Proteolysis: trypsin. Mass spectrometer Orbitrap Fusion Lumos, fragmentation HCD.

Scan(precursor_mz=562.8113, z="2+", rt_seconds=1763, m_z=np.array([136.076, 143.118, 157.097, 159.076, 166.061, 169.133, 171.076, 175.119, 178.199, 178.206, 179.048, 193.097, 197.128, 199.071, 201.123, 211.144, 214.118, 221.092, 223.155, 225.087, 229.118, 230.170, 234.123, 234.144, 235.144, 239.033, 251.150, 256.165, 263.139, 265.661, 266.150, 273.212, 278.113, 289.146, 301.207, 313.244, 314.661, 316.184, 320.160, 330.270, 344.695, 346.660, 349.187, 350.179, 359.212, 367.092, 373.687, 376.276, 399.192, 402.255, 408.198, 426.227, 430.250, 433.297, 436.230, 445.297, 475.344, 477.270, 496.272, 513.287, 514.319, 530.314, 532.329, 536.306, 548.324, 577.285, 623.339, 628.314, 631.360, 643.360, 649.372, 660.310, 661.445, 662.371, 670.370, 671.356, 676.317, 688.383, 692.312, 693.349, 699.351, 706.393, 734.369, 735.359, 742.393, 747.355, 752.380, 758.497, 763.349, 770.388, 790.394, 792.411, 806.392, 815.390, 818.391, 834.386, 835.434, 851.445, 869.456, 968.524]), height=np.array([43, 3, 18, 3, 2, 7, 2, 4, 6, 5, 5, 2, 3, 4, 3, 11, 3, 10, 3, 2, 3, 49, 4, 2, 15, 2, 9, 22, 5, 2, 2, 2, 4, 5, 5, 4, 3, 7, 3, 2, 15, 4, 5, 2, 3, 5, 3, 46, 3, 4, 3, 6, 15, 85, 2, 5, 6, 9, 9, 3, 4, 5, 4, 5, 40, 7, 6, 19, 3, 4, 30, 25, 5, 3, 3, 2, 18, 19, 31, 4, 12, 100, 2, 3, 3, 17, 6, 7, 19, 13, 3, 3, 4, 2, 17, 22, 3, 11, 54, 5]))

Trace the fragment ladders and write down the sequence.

The 2+ precursor at m/z 562.8113 corresponds to a neutral mass of 1123.608 Da.

Starting from water plus a proton (19.018), the y series reads from the C-terminus:
y1 376.276: +357.258 = K(+229.16)
y2 433.297: +57.021 = G
y3 548.324: +115.027 = D
y4 649.372: +101.048 = T
y5 706.393: +57.021 = G
y6 869.456: +163.063 = Y
y7 968.524: +99.068 = V
Difference between MH+ and the last y ion: 156.09 = tentatively R, or G + V, order unknown

The b series is read from the N-terminus and starts from a proton (1.007):
b? 157.097: +156.090 = tentatively R, or G + V, order unknown
b? 256.165: +99.068 = V

That gives <gap 156.090>VYGTDGK(tmt); these steps do not settle the rest.

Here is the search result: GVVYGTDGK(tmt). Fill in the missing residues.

The gap of 156.090 is GV, calculated 156.090.
The whole peptide comes to 1123.608 Da, against 1123.608 measured.

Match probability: 0.99
Explained peaks:
- y1, 376.276
- y2, 433.297
- y3, 548.324
- y4, 649.372
- y5, 706.393
- y6, 869.456
- y7, 968.524
- b2, 157.097
- b3, 256.165
- y3-H2O, 530.314
- y4-H2O, 631.360
- y4-H2O²⁺, 316.184
- y5-H2O, 688.383
- y5-H2O²⁺, 344.695
- y6-H2O, 851.445
- y6-H2O²⁺, 426.227
- GT internal, 159.076
- YG-CO internal, 193.097
- YG internal, 221.092
- VY-CO internal, 235.144
- VY internal, 263.139
- VYG internal, 320.160
- imm(Y), 136.076
- whole tag, 230.170